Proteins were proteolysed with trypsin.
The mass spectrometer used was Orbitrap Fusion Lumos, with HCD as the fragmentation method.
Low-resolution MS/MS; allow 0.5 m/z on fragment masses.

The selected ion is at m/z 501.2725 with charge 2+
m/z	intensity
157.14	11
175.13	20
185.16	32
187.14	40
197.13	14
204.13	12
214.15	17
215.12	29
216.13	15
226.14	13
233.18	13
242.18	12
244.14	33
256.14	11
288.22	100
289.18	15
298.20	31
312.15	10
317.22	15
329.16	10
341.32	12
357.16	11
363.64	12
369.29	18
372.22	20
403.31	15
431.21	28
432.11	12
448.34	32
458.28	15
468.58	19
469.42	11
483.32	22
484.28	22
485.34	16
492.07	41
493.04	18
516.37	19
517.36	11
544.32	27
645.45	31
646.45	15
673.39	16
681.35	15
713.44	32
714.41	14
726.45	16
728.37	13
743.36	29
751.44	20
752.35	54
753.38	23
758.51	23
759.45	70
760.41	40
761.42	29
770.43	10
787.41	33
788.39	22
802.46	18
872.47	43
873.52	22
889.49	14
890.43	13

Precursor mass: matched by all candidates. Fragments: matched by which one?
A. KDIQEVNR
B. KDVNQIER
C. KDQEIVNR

A, peptide KDIQEVNR. b and y ions matched: 10 for A, 4 for B and 8 for C.

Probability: 0.99
Ions assigned:
* 157.14 = y(1)-H2O
* 175.13 = y(1)
* 226.14 = b(2)-H2O
* 244.14 = b(2)
* 289.18 = y(2)
* 357.16 = b(3) or b(6)++
* 492.07 = precursor-H2O++
* 517.36 = y(4)
* 645.45 = y(5)
* 646.45 = y(5) M+1
* 713.44 = b(6)
* 714.41 = b(6) M+1
* 758.51 = y(6)
* 873.52 = y(7)